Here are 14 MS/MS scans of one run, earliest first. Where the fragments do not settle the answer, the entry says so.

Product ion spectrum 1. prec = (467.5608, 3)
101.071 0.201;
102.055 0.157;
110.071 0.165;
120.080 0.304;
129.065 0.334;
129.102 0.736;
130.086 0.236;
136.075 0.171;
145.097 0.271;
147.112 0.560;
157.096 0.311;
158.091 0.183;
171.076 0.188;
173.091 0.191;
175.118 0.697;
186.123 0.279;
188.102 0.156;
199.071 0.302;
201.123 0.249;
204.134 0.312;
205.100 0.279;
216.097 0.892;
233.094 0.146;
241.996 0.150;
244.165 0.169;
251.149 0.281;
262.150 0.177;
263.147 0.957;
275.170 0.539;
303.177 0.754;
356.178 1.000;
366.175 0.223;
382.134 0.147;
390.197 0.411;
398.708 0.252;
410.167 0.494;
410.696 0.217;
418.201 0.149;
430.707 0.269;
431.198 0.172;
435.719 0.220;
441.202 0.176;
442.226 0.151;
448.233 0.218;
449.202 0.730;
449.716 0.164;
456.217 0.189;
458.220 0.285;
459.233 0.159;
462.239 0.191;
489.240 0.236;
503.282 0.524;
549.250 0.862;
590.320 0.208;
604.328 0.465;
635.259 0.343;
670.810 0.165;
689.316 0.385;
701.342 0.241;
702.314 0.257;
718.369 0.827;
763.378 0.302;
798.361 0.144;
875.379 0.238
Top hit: RRPDADAEADAGR at M+1 - 0.99
Intensity explained: 27%
Fragment matches: immonium E = 102.055, y1-17 = 158.091, y1 = 175.118, b4^2 = 263.147, y3 = 303.177, b6^2 = 356.178, y4 = 418.201, b8^2 = 456.217, y5 = 489.240, b10^2 = 549.250, y7 = 689.316, y9 = 875.379

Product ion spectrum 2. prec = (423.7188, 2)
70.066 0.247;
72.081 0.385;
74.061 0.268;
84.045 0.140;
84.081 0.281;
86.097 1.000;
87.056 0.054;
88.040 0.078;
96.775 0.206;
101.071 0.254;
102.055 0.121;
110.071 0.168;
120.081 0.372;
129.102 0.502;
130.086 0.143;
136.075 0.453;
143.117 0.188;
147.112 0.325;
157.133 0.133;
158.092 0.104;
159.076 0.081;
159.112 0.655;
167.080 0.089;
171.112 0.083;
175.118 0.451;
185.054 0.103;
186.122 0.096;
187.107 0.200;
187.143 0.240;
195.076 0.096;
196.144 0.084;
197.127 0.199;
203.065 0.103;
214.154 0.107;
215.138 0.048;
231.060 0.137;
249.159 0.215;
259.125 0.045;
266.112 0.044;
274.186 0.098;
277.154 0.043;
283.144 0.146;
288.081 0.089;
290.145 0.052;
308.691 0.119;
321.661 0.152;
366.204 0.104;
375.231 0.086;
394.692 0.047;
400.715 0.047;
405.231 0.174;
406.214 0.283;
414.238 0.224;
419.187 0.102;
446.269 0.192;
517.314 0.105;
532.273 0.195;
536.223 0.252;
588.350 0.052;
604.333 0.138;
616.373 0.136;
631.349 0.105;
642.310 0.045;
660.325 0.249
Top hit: SVQLEDR - 0.98
Intensity explained: 35%
Fragment matches: immonium V = 72.081, immonium E-18 = 84.045, immonium L/I = 86.097, immonium D = 88.040, immonium Q = 101.071, immonium E = 102.055, y1-17 = 158.092, a2 = 159.112, y1 = 175.118, b2 = 187.107, y2 = 290.145, y5-18^2 = 321.661, y3 = 419.187, y4 = 532.273, y5 = 660.325

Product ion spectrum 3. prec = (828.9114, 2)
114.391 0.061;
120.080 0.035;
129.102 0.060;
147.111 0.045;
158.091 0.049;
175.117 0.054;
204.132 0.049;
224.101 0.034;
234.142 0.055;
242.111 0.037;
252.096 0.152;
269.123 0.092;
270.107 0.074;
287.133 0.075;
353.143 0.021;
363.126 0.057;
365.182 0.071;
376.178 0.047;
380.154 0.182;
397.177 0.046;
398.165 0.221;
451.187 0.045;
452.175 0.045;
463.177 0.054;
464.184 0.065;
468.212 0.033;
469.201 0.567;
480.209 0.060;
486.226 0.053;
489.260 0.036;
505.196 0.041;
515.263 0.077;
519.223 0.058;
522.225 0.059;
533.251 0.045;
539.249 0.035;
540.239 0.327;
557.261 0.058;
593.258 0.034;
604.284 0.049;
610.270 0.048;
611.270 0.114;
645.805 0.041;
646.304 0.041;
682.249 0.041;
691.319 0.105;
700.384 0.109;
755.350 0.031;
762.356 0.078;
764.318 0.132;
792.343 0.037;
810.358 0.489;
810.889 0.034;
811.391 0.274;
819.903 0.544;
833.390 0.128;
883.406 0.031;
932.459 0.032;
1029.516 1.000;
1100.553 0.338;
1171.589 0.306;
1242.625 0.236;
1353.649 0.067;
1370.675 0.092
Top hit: unknown

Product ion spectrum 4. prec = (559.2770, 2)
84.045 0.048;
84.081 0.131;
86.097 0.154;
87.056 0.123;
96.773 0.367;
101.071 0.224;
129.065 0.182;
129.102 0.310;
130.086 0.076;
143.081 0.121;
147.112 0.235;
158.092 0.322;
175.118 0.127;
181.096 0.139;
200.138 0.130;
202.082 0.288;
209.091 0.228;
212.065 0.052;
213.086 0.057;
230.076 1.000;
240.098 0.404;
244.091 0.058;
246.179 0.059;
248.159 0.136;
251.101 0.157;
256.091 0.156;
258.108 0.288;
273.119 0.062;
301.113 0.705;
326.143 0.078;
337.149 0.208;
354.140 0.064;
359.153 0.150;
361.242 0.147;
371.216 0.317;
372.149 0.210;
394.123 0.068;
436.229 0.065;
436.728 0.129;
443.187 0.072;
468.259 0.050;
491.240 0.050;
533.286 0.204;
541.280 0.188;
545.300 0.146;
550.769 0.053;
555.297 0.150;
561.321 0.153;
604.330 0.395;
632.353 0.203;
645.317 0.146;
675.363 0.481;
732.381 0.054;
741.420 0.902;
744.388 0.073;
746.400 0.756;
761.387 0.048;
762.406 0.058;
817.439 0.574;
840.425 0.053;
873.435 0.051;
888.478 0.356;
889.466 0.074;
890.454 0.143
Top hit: [+57.0215]-GDAAAAAGDLTK - 0.60 or GD[+57.0215]AAAAAGDLTK - 0.10 or something unlisted - 0.30
Fragment matches (best match): immonium K-17 = 84.081, immonium L/I = 86.097, a1 = 87.056, AG-28 internal = 101.071, AG internal = 129.065, y1-18 = 129.102, y1-17 = 130.086, AA internal = 143.081, y1 = 147.112, a2 = 202.082, b2-18 = 212.065, b2 = 230.076, AGD internal = 244.091, y2 = 248.159, DAA internal = 258.108, a3 = 273.119, b3 = 301.113, b4-18 = 354.140, y3 = 361.242, b4 = 372.149, y10-17^2 = 436.229, b5 = 443.187, y5 = 533.286, p-17^2 = 550.769, y6 = 604.330, y7 = 675.363, y8 = 746.400, y9 = 817.439, y10 = 888.478

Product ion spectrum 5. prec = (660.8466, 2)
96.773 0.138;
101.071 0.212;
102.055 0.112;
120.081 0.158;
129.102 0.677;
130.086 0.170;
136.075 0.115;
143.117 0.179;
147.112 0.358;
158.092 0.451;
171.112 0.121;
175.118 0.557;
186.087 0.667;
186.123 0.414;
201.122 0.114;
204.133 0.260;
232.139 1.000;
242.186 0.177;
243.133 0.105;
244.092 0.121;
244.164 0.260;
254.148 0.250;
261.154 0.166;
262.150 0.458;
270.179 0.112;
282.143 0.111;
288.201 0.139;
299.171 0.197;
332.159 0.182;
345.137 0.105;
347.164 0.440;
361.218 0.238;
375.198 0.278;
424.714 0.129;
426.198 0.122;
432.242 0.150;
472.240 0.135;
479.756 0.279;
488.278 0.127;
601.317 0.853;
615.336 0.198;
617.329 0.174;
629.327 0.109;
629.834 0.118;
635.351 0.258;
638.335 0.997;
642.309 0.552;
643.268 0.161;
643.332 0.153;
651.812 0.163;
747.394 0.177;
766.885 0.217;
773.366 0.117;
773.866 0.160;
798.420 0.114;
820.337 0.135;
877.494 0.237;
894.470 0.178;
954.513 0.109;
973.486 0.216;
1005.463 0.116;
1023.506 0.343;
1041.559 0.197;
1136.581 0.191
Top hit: AGDTVK[+114.0317]FINNK - 0.40 or something unlisted - 0.60
Fragment matches: a2 = 101.071, immonium F = 120.081, y1-18 = 129.102, y1-17 = 130.086, y1 = 147.112, b3 = 244.092, y2 = 261.154, b4 = 345.137, y3 = 375.198, b5-18 = 426.198, y4 = 488.278, y5 = 635.351

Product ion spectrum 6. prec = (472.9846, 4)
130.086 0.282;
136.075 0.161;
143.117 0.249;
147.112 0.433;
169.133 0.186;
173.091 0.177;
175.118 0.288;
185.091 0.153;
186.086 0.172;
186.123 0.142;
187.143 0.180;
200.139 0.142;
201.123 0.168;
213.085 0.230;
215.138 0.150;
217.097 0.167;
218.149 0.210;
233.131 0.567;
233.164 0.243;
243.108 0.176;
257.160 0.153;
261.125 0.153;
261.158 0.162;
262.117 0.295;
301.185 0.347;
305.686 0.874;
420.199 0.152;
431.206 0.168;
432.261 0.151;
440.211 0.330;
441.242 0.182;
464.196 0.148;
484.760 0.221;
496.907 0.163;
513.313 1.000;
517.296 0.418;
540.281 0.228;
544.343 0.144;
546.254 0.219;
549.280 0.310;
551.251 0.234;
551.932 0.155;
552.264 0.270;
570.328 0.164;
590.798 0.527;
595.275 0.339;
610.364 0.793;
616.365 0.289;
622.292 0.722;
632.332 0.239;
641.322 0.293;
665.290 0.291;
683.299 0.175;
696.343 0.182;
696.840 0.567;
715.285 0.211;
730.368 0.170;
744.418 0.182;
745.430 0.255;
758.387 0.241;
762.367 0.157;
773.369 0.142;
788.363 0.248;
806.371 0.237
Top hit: [+57.0215]-IFNQMTESHQVGELAK - 0.40 or IFNQM[+57.0215]TESHQVGELAK - 0.25 or something unlisted - 0.35
Fragment matches (best match): y1-17 = 130.086, a1 = 143.117, y1 = 147.112, y2-18 = 200.139, y2-17 = 201.123, y2 = 218.149, y8^2 = 441.242, y9^2 = 484.760, y5 = 517.296, y10-18^2 = 540.281, y10^2 = 549.280, y11-18^2 = 590.798, y6 = 616.365, y7 = 744.418

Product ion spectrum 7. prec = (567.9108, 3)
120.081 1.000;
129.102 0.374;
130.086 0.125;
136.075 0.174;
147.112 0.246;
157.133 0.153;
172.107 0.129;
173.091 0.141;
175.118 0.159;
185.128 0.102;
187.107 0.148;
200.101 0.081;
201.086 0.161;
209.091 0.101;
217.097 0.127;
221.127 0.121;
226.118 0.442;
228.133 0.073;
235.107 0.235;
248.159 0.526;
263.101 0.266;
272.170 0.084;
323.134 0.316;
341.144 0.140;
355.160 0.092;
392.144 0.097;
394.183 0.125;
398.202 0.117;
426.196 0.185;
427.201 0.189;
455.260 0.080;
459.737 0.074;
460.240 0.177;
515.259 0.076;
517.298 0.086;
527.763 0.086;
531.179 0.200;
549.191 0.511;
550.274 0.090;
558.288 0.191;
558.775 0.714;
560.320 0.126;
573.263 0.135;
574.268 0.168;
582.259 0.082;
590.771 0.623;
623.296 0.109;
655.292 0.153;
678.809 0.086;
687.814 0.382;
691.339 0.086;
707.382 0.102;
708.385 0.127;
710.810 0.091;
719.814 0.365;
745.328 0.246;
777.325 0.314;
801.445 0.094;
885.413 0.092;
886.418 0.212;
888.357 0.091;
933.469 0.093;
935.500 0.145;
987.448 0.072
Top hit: FDEEPM[+15.9949]EESYRPR at M+1 - 0.95
Intensity explained: 41%
Fragment matches: immonium F = 120.081, immonium Y = 136.075, y1 = 175.118, a2 = 235.107, b2 = 263.101, y2 = 272.170, b3 = 392.144, y9-64^2 = 558.775, y9-17^2 = 582.259, y9^2 = 590.771, y10-64^2 = 623.296, y10^2 = 655.292, y11-64^2 = 687.814, y11-18^2 = 710.810, y11^2 = 719.814, y12-64^2 = 745.328, y12^2 = 777.325

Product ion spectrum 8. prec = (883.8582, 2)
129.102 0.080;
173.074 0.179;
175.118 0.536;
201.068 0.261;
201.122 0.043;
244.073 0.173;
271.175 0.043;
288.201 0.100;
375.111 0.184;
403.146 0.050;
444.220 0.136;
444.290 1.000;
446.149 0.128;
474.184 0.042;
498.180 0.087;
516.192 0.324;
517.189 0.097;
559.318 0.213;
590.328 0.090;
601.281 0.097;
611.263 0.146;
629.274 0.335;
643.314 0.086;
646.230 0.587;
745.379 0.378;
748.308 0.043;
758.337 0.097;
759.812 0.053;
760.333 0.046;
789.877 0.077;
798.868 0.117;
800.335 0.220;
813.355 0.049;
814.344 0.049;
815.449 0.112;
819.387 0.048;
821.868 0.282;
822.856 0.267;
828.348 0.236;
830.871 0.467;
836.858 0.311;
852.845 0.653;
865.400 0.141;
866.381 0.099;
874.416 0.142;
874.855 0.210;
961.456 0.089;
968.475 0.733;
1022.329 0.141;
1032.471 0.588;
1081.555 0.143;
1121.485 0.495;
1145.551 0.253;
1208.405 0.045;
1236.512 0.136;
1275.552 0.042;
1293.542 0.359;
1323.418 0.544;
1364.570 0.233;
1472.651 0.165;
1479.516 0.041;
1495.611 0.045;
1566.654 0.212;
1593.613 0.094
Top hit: no reliable match

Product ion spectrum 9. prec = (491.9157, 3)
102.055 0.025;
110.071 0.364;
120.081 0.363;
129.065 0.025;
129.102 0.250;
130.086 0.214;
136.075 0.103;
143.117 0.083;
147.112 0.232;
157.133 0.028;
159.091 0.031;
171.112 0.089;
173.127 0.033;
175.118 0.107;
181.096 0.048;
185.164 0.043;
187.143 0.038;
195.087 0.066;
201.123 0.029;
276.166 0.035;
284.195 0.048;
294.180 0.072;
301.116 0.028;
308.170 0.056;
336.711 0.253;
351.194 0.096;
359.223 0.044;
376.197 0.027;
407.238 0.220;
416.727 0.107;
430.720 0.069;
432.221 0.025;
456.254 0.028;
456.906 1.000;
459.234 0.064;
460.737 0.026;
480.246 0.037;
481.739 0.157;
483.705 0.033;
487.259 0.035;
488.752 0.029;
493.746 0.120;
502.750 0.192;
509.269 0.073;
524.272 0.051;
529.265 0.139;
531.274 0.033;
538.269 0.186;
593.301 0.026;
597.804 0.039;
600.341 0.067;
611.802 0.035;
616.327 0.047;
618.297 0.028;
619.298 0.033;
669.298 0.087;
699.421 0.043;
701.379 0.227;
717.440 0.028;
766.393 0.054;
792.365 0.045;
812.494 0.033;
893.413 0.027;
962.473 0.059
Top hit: not identified

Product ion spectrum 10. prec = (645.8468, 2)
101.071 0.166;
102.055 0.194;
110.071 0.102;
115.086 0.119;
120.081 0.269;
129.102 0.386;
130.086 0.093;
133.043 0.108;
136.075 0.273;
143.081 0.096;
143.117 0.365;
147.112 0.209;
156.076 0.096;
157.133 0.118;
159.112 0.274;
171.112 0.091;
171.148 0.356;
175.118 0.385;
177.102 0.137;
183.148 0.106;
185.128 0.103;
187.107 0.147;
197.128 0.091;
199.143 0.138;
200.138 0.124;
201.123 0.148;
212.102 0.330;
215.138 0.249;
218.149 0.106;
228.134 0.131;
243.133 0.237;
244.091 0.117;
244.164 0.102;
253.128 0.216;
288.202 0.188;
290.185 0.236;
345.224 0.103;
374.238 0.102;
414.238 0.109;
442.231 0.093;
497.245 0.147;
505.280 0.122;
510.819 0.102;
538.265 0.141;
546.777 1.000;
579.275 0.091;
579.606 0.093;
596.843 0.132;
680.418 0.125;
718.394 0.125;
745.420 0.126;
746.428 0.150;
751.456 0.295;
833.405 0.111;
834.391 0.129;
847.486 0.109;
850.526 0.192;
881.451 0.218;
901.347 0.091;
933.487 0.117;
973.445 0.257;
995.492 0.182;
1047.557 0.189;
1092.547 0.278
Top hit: no confident match

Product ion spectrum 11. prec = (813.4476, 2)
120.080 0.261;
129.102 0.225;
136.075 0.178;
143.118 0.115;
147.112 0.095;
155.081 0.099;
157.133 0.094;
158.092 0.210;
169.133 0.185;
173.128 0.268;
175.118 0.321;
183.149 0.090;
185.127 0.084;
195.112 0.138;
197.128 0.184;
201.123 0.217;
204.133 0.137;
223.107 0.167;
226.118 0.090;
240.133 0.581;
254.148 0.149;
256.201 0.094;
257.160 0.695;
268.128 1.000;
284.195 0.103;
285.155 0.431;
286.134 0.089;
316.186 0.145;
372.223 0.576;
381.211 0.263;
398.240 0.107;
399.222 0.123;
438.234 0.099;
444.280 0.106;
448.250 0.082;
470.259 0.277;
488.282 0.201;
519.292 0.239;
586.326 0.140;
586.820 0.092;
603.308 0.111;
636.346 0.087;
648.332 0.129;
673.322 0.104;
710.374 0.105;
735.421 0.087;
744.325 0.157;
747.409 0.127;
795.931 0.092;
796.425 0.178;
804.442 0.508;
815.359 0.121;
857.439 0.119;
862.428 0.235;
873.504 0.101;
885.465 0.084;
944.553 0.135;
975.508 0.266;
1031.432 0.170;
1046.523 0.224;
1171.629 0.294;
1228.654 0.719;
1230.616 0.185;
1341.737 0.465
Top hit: [+57.0215]-QVIGPVLDVEFPAGK - 0.45 or something unlisted - 0.55
Fragment matches: immonium F = 120.080, y1-18 = 129.102, y1 = 147.112, GP internal = 155.081, a1 = 158.092, PV-28 internal = 169.133, PV internal = 197.128, y2 = 204.133, PAG internal = 226.118, GPV internal = 254.148, a2 = 257.160, b2-17 = 268.128, b2 = 285.155, y4 = 372.223, b3-17 = 381.211, b3 = 398.240, b4-17 = 438.234, y5 = 519.292, y11^2 = 586.326, y6 = 648.332, y7 = 747.409, p-18^2 = 804.442, y8 = 862.428, y9 = 975.508, y11 = 1171.629, y12 = 1228.654, y13 = 1341.737

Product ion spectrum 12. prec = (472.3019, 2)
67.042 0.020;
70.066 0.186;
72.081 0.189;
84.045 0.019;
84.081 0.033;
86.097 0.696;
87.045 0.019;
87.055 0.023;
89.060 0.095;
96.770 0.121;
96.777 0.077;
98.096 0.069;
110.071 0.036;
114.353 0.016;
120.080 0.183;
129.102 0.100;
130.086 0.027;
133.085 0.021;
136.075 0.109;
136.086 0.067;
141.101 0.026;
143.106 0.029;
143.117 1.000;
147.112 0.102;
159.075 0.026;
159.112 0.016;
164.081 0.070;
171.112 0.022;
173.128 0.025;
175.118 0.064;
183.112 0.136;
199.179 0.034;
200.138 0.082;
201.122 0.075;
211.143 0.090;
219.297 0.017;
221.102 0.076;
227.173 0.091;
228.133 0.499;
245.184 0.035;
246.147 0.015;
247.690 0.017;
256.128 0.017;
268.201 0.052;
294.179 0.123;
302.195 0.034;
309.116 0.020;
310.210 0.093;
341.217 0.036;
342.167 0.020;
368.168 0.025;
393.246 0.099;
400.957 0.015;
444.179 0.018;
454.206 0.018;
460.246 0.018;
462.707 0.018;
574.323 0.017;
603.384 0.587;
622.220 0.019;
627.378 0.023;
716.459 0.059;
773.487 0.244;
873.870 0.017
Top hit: [+57.0215]-LGIPLVFK - 0.85 or something unlisted - 0.15
Intensity explained: 72%
Fragment matches: immonium P = 70.066, immonium V = 72.081, immonium K-17 = 84.081, immonium L/I = 86.097, immonium F = 120.080, y1-18 = 129.102, y1-17 = 130.086, a1 = 143.117, y1 = 147.112, b1 = 171.112, a2 = 200.138, IP internal = 211.143, b2 = 228.133, y2 = 294.179, y5^2 = 302.195, PLV internal = 310.210, b3 = 341.217, y3 = 393.246, y5 = 603.384, y6 = 716.459, y7 = 773.487

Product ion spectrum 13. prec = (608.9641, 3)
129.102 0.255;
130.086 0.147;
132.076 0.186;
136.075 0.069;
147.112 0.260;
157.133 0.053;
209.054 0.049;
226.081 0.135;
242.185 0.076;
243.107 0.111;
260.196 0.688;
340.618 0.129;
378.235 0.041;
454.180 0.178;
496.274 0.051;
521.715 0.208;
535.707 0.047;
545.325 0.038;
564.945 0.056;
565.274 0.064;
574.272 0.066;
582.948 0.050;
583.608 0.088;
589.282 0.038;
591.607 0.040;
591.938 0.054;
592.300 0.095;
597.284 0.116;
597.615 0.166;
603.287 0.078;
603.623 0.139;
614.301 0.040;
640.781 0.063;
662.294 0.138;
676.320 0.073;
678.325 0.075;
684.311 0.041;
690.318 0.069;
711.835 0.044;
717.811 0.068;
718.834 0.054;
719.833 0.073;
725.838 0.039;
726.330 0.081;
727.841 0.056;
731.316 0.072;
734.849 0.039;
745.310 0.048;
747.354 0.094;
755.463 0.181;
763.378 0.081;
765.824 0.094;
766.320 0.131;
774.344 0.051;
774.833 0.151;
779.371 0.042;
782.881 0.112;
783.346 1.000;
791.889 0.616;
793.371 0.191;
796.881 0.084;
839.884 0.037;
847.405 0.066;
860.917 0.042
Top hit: NQGGLGDINYPLVADLK plus a calcium ion in place of two protons (+37.947 Da), site not determined - 0.40 or something unlisted - 0.60
Fragment matches: y1-18 = 129.102, y1-17 = 130.086, immonium Y = 136.075, y1 = 147.112, b2-17 = 226.081, y2-18 = 242.185, b2 = 243.107, y2 = 260.196, y7^2 = 378.235, PLVAD internal = 496.274, y5 = 545.325, p-17^3 = 603.287, p-17^3 iso1 = 603.623, y12^2 = 678.325, y7 = 755.463, y14^2 = 763.378, y15-18^2 = 782.881, y15^2 = 791.889, y16-17^2 = 847.405

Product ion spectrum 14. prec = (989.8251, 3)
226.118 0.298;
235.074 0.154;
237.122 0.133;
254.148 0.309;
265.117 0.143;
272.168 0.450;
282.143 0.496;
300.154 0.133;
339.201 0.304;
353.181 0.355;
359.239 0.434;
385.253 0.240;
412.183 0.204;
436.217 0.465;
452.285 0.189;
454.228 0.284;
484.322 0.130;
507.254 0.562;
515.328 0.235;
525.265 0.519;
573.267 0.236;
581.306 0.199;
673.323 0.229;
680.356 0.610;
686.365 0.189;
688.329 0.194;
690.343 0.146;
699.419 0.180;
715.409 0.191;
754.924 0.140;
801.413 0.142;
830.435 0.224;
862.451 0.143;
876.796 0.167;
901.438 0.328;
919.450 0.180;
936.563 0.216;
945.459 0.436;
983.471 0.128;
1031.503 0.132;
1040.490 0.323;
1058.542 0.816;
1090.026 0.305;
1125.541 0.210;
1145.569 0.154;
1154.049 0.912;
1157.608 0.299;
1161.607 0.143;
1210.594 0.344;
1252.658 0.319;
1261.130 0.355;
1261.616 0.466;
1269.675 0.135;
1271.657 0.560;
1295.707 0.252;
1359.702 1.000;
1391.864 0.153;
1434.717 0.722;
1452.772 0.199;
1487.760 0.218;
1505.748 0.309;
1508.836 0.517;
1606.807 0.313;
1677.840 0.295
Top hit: AC[+57.0215]TLTLGAVNTPLWDTETVQSDFDRR at M+1 - 0.90
Intensity explained: 13%
Fragment matches: y16^2 = 983.471, y17^2 = 1040.490, y18^2 = 1090.026, y19^2 = 1125.541, y20^2 = 1154.049, y21^2 = 1210.594, y22^2 = 1261.130

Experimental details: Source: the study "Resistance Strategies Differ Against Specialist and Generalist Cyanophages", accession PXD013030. The sample: organism: Synechococcus; treatment: cyanophage infection. The digest was prepared with trypsin. The fragmentation method was HCD, and the measurements were made on Q Exactive.